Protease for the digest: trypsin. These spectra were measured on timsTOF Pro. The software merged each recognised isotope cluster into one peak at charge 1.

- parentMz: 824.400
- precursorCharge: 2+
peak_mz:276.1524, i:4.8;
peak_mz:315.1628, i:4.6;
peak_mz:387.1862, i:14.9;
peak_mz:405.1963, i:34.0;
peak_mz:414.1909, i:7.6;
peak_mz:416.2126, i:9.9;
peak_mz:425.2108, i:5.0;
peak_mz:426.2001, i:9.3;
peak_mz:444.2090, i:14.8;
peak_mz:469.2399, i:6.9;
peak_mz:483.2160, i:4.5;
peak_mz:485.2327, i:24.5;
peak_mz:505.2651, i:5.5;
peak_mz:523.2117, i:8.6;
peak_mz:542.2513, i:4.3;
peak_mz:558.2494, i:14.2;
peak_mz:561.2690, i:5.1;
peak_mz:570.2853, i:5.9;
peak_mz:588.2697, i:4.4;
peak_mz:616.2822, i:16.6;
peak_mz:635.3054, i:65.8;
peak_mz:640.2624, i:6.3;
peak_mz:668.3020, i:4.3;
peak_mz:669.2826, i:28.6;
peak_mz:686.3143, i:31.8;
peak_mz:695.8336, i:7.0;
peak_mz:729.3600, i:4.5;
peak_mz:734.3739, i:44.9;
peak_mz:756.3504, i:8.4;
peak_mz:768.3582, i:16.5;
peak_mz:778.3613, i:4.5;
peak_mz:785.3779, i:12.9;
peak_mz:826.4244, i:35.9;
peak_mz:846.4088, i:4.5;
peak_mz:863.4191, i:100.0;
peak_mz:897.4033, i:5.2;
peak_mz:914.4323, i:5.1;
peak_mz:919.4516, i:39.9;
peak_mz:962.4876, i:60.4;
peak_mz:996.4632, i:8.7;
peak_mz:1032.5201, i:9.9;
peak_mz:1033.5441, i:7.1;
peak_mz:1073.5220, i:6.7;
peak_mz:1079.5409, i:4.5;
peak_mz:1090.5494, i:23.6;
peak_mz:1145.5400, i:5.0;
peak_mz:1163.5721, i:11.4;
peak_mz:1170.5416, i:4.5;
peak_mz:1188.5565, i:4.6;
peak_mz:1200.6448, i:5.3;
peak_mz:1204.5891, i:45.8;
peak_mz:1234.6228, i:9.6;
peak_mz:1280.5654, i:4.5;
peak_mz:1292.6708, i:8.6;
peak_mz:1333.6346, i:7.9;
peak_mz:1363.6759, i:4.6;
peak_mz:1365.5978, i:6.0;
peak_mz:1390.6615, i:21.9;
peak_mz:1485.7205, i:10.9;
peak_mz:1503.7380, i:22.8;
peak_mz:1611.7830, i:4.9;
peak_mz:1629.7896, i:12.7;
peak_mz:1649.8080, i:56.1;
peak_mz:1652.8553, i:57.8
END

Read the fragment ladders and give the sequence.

The precursor sits at m/z 824.400 with charge 2+, so the neutral mass is 1646.785 Da.

y ladder as read from the C-terminus, with water plus a proton (19.018) as the base:
y2 276.1524: +257.1346 = a gap that could be A + W, or E + K, or R + T
y3 405.1963: +129.0439 = E
y5 635.3054: +230.1091 = a gap that could be E + T, or M + V
y6 734.3739: +99.0685 = V
y7 863.4191: +129.0452 = E
y8 962.4876: +99.0685 = V
y9 1090.5494: +128.0618 = Q
y10 1204.5891: +114.0397 = N
y11 1333.6346: +129.0455 = E
y12 1390.6615: +57.0269 = G
y13 1503.7380: +113.0765 = L/I
From the last y ion up to MH+: 144.05 = a gap that could be G + S

b series, read from the N-terminus, beginning at a proton (1.007):
b 315.1628: +314.1555 = a gap that could be K + W, or Q + W
b 444.2090: +129.0462 = E
b 558.2494: +114.0404 = N
b 686.3143: +128.0649 = Q
b 785.3779: +99.0636 = V
b 914.4323: +129.0544 = E

Together the steps give [144.05 Da]LGENQVEV[230.1091 Da]E[257.1346 Da], with each open stretch written as its mass. I and L are not distinguished.

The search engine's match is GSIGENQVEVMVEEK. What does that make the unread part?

144.05 = GS (calculated 144.053)
230.1091 = MV (calculated 230.109)
257.1346 = EK (calculated 257.138)
Its calculated mass is 1646.782 Da, and the precursor gives 1646.785.

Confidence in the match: very strong
Ions assigned: 276.15 y2+; 315.16 b4+; 387.19 y3-H2O+; 405.20 y3+; 416.21 a5+; 426.20 b5-H2O+; 444.21 b5+; 558.25 b6+; 635.31 y5+; 668.30 b7-H2O+; 669.28 b7-NH3+; 686.31 b7+; 695.83 y12++; 734.37 y6+; 768.36 b8-NH3+; 785.38 b8+; 863.42 y7+; 897.40 b9-NH3+; 914.43 b9+; 962.49 y8+; 996.46 b10-NH3+; 1073.52 y9-NH3+; 1090.55 y9+; 1204.59 y10+; 1333.63 y11+; 1390.66 y12+; 1485.72 y13-H2O+; 1503.74 y13+